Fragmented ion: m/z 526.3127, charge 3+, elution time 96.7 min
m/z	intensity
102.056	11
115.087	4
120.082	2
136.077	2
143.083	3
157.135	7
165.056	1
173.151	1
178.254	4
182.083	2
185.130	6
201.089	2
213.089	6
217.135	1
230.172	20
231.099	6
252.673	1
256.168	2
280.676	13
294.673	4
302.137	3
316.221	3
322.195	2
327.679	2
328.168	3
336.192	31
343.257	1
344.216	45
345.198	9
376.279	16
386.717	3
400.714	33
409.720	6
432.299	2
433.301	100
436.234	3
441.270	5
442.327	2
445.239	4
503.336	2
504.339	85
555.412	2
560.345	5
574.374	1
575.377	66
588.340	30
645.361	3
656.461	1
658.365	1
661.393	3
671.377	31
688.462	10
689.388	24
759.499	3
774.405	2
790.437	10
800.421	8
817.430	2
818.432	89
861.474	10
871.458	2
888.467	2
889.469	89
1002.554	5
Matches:
1) [TMT6plex]-NPFTEALAAGK[TMT6plex] [high, 99%]
Mods: a TMT 6/10/11-plex tag on the N-terminus and a TMT 6/10/11-plex tag on K11 | Chemical formula: C66[13C]8H119N15[15N]2O20 | Monoisotopic mass: 1575.9026 Da | Explained intensity: 83% | Bond coverage: 10 of 10 | From protein: Probable nitronate monooxygenase (Dhaf_3815, B8FRS1) | Observed mass: 1575.916 Da | Order taken from the database: none
What each peak is: 376.279 y1 | 433.301 y2 | 504.339 y3 | 252.673 y3^2 | 575.377 y4 | 688.462 y5 | 759.499 y6 | 344.216 b1 | 441.270 b2 | 588.340 b3 | 689.388 b4 | 818.432 b5 | 889.469 b6 | 1002.554 b7 | 671.377 b4-H2O | 800.421 b5-H2O | 871.458 b6-H2O | 316.221 a1 | 560.345 a3 | 661.393 a4 | 790.437 a5 | 861.474 a6 | 115.087 int(AA-CO) | 143.083 int(AA) | 157.135 int(AL-CO) | 185.130 int(AL) | 201.089 int(EA) | 213.089 int(TE-H2O) | 231.099 int(TE) | 256.168 int(ALA) | 302.137 int(TEA) | 102.056 E immonium | 120.082 F immonium | 230.172 tag ion

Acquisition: Sample origin: Desulfitobacterium hafniense DCB-2. Recorded for this sample: strain: DCB-2; material: cells; extract: OFF-Gel peptide fraction; fraction: 06. Peptides were produced with trypsin as the protease. Acquisition details: instrument Orbitrap Fusion Lumos, fragmentation HCD.